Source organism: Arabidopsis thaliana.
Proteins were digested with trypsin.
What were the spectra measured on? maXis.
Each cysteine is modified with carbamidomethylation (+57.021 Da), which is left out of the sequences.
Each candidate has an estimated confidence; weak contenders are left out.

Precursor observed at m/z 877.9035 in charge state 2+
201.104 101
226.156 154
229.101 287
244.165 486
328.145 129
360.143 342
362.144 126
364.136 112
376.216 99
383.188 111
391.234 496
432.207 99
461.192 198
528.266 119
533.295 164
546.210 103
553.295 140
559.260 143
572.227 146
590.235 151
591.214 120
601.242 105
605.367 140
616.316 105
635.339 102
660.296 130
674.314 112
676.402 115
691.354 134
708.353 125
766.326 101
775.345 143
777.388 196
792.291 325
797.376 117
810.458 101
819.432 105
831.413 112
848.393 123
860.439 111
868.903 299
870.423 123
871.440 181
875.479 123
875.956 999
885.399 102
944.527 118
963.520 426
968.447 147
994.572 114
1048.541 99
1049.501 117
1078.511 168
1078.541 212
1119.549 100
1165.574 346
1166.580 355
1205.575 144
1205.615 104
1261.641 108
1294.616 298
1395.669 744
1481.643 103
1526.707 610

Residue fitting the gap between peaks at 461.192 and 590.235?
A residue mass of 129.043, that of glutamate (E), matches the observed gap of 129.043.

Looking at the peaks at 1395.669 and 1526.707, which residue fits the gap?
The peaks are 131.038 apart, matching methionine (M) with residue mass 131.040.

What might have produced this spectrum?
PMMTESDGETATLFPK
Estimated probability: 0.99

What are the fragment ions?
y2: 244.165
y3: 391.234
y5: 605.367
y6: 676.402
y9: 963.520
y10: 1078.541
y11: 1165.574
y12: 1294.616
y13: 1395.669
y14: 1526.707
b2: 229.101
b3: 360.143
b4: 461.192
b5: 590.235
b7: 792.291
y2-H2O: 226.156
b5-H2O: 572.227
a2: 201.104
p-H2O 2+: 868.903
MMT internal: 364.136
y11 iso1: 1166.580

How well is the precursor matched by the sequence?
The computed m/z is 877.9024; the error is therefore +1.2 ppm.

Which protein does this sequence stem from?
DNA-directed RNA polymerase II subunit 2 (NRPB2, P38420), residues 98 to 113; number of other genes with the same peptide: 1.

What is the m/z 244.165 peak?
m/z 244.165 corresponds to y2, i.e. the last 2 residues (PK), charge 1+.